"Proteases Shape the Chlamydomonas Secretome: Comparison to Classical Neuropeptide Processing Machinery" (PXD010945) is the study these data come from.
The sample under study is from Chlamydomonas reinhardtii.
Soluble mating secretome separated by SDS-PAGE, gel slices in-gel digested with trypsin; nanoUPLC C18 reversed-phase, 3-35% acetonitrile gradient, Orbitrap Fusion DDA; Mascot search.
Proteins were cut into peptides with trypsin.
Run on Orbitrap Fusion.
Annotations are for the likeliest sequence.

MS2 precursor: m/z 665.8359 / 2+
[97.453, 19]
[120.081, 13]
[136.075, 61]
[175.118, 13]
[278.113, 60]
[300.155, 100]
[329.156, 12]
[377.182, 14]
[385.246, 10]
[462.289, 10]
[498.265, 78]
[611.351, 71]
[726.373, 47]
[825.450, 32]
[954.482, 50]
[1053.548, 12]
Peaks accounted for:
* 136.075 = imm Y
* 175.118 = y1+
* 278.113 = b2+
* 377.182 = b3+
* 498.265 = y4+
* 611.351 = y5+
* 726.373 = y6+
* 825.450 = y7+
* 954.482 = y8+
* 1053.548 = y9+
Top candidate: YNVEVDLPPER
Estimated confidence: 99%
Mods: none; Chemical formula: C59H91N15O20; Calculated mass: 1329.6565 Da; Mass error: +0.6 ppm; Cleavages seen: 7 of 10; Protein's organism: Chlamydomonas reinhardtii; Measured neutral mass: 1329.657 Da